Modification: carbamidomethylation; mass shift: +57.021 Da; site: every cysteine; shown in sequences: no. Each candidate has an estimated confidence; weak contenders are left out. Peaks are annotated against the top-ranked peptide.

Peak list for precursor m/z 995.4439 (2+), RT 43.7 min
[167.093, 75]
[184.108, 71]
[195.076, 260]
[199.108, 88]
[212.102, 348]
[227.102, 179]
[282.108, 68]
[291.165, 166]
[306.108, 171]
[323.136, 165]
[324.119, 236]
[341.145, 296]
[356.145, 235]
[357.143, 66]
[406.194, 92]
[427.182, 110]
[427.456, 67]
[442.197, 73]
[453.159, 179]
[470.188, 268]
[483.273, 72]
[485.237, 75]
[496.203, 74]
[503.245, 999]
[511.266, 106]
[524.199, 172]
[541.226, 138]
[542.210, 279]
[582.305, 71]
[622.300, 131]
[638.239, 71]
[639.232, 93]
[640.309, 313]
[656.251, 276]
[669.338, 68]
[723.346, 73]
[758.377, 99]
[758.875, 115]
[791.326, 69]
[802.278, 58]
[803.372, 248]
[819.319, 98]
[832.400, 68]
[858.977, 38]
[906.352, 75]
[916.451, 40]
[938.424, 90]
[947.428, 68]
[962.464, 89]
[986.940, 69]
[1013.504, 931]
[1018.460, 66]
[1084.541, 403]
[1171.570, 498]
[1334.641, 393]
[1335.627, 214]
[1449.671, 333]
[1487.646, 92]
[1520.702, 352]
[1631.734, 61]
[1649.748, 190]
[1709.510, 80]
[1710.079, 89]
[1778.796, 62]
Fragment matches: 291.165 (y3+ +GSK); 406.194 (y4+ +D); 503.245 (y5+ +P); 640.309 (y6+ +H); 803.372 (y7+ +Y); 916.451 (y8+ +I); 1013.504 (y9+ +P); 1084.541 (y10+ +A); 1171.570 (y11+ +S); 1334.641 (y12+ +Y); 1449.671 (y13+ +D); 1520.702 (y14+ +A); 1649.748 (y15+ +E); 1778.796 (y16+ +E); 938.424 (y17++ +P); 212.102 (b2+ +NP); 341.145 (b3+ +E); 470.188 (b4+ +E); 541.226 (b5+ +A); 656.251 (b6+ +D); 819.319 (b7+ +Y); 906.352 (b8+ +S); 1487.646 (b13+); 485.237 (y5-H2O+); 622.300 (y6-H2O+); 1631.734 (y15-H2O+); 195.076 (b2-NH3+); 323.136 (b3-H2O+); 324.119 (b3-NH3+); 453.159 (b4-NH3+); 524.199 (b5-NH3+); 638.239 (b6-H2O+); 639.232 (b6-NH3+); 184.108 (a2+); 791.326 (a7+); 986.940 (prec-NH3++); 199.108 (internal PE-CO); 227.102 (internal PE); 356.145 (internal PEE); 357.143 (internal PDGS); 427.182 (internal PEEA); 511.266 (internal PIYH); 542.210 (internal PEEAD); 723.346 (internal PIYHPD)
Peptide matches:
#1 NPEEADYSAPIYHPDGSK	0.99
Mods: none | Molecular formula: C87H124N22O32 | Monoisotopic mass: 1988.8752 Da | Cleavages seen: 15 of 17 | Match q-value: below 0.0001 | From protein: Chitinase-like protein Idgf2 (Idgf2, Q9V3D4) | Species: Drosophila melanogaster | Order not fixed by the main ion series: G16-K18

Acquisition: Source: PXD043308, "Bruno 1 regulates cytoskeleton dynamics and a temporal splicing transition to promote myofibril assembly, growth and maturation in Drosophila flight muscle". The sample analysed here came from Drosophila melanogaster. Sample conditions: material: flight muscle. Proteins were cut into peptides with trypsin. MS instrument: Q Exactive HF | fragmentation: HCD.